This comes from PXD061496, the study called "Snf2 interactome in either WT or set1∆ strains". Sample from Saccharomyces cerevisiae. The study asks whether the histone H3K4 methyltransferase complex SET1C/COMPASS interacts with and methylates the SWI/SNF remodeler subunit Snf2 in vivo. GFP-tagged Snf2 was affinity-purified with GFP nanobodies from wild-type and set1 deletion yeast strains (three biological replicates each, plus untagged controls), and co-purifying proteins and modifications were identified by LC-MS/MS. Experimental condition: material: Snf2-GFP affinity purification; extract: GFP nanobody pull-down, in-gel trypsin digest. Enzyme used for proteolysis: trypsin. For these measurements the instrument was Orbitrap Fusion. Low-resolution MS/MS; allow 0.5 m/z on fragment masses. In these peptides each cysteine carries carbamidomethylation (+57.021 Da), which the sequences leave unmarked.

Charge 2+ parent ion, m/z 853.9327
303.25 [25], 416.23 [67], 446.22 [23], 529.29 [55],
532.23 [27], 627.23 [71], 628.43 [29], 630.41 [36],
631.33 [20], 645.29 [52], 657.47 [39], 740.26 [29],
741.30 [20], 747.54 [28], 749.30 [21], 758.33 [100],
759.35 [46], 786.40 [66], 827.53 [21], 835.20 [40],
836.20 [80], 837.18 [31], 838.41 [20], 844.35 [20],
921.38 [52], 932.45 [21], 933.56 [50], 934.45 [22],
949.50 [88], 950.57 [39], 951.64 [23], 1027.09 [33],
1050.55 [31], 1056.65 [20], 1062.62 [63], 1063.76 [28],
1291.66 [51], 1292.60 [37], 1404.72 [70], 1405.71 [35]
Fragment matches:
- 303.25: y2
- 416.23: y3
- 529.29: y4
- 657.47: y5
- 786.40: y6
- 949.50: y7
- 1062.62: y8
- 532.23: b5
- 645.29: b6
- 758.33: b7
- 921.38: b8
- 1050.55: b9
- 1291.66: b11
- 1404.72: b12
- 932.45: y7-NH3
- 627.23: b6-H2O
- 740.26: b7-H2O
- 628.43: b6-H2O isotope
- 759.35: b7 isotope
- 950.57: y7 isotope
- 1063.76: y8 isotope
- 1292.60: b11 isotope
- 1405.71: b12 isotope
What it could be:
1. (fo)-ADTDTLLYEQIIQR | 30%
2. ADTDT(fo)LLYEQIIQR | 25%
3. ADT(fo)DTLLYEQIIQR | 25%